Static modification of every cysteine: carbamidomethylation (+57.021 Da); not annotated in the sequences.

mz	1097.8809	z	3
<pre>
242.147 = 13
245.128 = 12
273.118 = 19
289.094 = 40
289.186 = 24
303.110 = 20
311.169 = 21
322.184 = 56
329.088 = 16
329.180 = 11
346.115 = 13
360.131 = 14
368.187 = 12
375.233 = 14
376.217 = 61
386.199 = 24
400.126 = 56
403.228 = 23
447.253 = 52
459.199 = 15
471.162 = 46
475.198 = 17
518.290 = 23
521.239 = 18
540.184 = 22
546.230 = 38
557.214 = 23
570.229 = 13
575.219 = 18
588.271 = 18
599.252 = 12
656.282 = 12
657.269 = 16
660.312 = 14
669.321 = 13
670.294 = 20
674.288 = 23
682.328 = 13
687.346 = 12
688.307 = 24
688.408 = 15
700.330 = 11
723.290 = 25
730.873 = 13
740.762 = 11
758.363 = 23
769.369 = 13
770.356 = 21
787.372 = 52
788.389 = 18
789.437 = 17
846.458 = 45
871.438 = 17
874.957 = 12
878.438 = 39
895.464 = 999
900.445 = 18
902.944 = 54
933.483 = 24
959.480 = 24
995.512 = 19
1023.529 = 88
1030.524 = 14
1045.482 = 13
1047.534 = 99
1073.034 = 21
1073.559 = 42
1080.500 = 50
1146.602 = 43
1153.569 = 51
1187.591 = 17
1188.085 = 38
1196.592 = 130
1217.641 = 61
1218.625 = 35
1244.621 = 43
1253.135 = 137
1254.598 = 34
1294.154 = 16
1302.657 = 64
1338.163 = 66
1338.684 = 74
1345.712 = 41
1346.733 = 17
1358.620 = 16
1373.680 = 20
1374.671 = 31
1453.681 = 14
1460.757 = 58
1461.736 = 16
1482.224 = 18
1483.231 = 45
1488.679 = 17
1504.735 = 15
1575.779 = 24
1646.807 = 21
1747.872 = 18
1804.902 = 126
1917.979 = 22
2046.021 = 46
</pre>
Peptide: LSQGCAAVISCVGAIGTADDKAVNSGTGLAASAAK
Reliability: confident
Lower-ranked matches: none found
Molecular formula: C135H231N41O50S2
Monoisotopic mass: 3290.6235 Da
Intensity explained: 50%
Bonds covered: 27 of 34
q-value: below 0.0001
Species: Phaeodactylum tricornutum
Residues whose order the peaks leave open: L1-Q3, S10-C11, G13-A14, G28-L29, A33-K35
Labelled peaks: 289.186 [y3] | 376.217 [y4] | 447.253 [y5] | 518.290 [y6] | 688.408 [y8] | 789.437 [y9] | 846.458 [y10] | 933.483 [y11] | 1047.534 [y12] | 1146.602 [y13] | 1217.641 [y14] | 1345.712 [y15] | 1460.757 [y16] | 730.873 [y16++] | 1575.779 [y17] | 788.389 [y17++] | 1646.807 [y18] | 1747.872 [y19] | 1804.902 [y20] | 902.944 [y20++] | 1917.979 [y21] | 959.480 [y21++] | 2046.021 [y23] | 1023.529 [y23++] | 1073.034 [y24++] | 1196.592 [y26++] | 1253.135 [y27++] | 1302.657 [y28++] | 1338.163 [y29++] | 1373.680 [y30++] | 1482.224 [y32++] | 329.180 [b3] | 386.199 [b4] | 546.230 [b5] | 688.307 [b7] | 787.372 [b8] | 900.445 [b9] | 1374.671 [b14] | 1030.524 [y12-NH3] | 1187.591 [y26-H2O++] | 1188.085 [y26-NH3++] | 1244.621 [y27-NH3++] | 1294.154 [y28-NH3++] | 311.169 [b3-H2O] | 368.187 [b4-H2O] | 599.252 [b6-H2O] | 670.294 [b7-H2O] | 769.369 [b8-H2O] | 770.356 [b8-NH3] | 660.312 [a7] | 242.147 [internal AAV] | 273.118 [internal SQG] | 289.094 [internal GCA] | 303.110 [internal CAA] | 346.115 [internal QGC] | 360.131 [internal GCAA]

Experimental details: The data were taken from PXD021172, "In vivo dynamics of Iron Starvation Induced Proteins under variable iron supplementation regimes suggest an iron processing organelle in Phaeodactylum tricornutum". The analysed material came from Phaeodactylum tricornutum. Recorded for this sample: material: cells. Proteins were proteolysed with trypsin. Note that the instrument was Q Exactive Plus.